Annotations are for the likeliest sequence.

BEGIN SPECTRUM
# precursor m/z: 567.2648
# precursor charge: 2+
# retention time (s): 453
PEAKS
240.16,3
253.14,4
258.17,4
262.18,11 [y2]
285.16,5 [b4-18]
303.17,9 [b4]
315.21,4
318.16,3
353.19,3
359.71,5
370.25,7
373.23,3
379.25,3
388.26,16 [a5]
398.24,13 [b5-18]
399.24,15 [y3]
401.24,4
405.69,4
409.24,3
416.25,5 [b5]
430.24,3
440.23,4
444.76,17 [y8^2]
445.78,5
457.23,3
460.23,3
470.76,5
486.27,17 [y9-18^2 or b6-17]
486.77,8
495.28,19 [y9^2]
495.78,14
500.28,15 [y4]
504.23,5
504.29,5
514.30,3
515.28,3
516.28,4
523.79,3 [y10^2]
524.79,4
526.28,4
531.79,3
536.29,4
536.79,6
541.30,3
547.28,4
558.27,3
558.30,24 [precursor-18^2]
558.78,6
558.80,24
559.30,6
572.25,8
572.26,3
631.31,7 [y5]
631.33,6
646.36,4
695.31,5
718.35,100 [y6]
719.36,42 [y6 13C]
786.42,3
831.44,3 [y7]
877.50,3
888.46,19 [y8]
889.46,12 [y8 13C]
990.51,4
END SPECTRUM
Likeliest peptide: SGTGISMTHDK
Confidence in the match: near certain, 99%
Chemical formula: C45H76N14O18S | Theoretical neutral mass: 1132.5183 Da | Error: -2.8 ppm | Intensity explained: 61% | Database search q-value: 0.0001 | Protein match: 1-phosphatidylinositol 3-phosphate 5-kinase FAB1 (FAB1, P34756) | Protein positions: 1606-1616 | Organism: Saccharomyces cerevisiae | Residues whose order the peaks leave open: D10-K11

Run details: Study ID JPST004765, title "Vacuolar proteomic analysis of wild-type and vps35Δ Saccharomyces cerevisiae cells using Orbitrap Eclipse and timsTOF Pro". The specimen is from Saccharomyces cerevisiae. The sample: strain: BY4741; material: isolated vacuoles; genotype: vps35 deletion; time: stationary phase. The peptides result from digestion with trypsin. Fragment m/z values are accurate only to about 0.5.